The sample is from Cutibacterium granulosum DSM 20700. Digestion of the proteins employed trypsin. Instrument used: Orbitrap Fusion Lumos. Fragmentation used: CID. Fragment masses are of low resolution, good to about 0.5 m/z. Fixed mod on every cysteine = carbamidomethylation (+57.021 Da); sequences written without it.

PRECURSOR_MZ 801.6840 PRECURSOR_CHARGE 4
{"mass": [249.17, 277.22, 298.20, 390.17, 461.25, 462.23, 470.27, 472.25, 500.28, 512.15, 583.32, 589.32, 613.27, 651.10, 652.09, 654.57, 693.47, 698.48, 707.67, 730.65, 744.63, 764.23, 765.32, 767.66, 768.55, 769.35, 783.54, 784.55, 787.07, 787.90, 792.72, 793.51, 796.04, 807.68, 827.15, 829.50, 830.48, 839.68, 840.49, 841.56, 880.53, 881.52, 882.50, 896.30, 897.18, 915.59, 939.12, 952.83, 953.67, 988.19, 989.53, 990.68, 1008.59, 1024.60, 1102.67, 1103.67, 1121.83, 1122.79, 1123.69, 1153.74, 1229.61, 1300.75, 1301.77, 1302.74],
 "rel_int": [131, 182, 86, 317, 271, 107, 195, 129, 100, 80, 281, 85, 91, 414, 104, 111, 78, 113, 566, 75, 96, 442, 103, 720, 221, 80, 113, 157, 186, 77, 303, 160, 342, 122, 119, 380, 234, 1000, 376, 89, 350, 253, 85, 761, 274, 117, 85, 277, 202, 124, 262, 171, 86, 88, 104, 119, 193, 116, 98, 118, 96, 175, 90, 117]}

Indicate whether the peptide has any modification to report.
No reportable modification.

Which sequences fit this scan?
YIIAPDGVSQGQAILSGPEADIKPGNNLPLR
How sure: 99%

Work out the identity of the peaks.
a2 (249.17); b2 (277.22); b3 (390.17); b4 (461.25); b4 isotope (462.23); b13 2+ (651.10); y12 2+ (654.57); b7 (730.65); b15 2+ (764.23); y14 2+ (767.66); y7 (783.54); y23 3+ (792.72); y15 2+ (796.04); b16 2+ (807.68); b17-H2O 2+ (827.15); b8 (829.50); b8 isotope (830.48); y16 2+ (839.68); y8 (880.53); y8 isotope (881.52); y17 2+ (896.30); y28 3+ (939.12); y18 2+ (952.83); y19 2+ (988.19); y9 (1008.59); y10-H2O (1103.67); y10 (1121.83); y10 isotope (1122.79); b23-H2O 2+ (1153.74); b12 (1229.61); b13 (1300.75); b13 isotope (1301.77)

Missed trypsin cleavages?
None were missed.